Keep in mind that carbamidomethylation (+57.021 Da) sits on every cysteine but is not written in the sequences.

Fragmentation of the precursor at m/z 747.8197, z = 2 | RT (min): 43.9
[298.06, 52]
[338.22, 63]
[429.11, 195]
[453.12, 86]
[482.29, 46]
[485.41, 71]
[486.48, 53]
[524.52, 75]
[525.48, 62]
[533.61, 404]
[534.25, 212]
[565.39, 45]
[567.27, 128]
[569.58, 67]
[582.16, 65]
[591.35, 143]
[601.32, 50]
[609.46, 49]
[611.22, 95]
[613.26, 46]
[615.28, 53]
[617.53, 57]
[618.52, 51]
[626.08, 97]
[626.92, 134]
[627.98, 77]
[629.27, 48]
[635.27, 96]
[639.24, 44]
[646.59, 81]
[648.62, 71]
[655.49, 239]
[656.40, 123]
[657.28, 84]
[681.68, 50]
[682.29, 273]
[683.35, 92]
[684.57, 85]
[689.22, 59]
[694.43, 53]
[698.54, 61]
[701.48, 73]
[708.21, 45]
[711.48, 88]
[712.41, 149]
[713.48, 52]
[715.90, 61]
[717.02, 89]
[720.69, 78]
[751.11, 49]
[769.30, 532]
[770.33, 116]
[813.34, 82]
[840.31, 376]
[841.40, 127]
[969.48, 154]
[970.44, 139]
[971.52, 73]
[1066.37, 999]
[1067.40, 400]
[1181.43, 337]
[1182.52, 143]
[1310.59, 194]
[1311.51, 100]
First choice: AIEDPEASDNDRY [99%]
Formula: C61H91N17O27
Error: -1.5 ppm
Matched intensity: 65%
Backbone bonds with an ion: 11 of 12
Precursor neutral mass: 1493.625 Da
Termini: one end was not made by the enzyme
Stretches of unproven order: R12-Y13
Assigned peaks: y9 1066.37, y6 769.30, y9^2 533.61, y9 M+1 1067.40, y7 840.31, y10 1181.43, y5 682.29, b6 or y11^2 655.49, b4 429.11, y11 1310.59, y8 969.48, y12^2 712.41, y10^2 591.35, y10 M+1 1182.52, y4 567.27, y7 M+1 841.40, y6 M+1 770.33, y11 M+1 1311.51, y5 M+1 683.35, y3 453.12, b8 813.34, y8^2 485.41, y2 338.22, b7-H2O 708.21

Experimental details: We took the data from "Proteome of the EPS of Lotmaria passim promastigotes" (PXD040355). Sample conditions: organism: Lotmaria passim; material: extracellular polymeric substances with extracellular vesicles from promastigotes; time: late-log phase; extract: 100,000 x g ultracentrifugation pellet, in-gel trypsin digest. The proteins were cleaved with trypsin. The measurements used LTQ Orbitrap Velos as the mass spectrometer and CID for fragmentation. Low-resolution MS/MS; allow 0.5 m/z on fragment masses.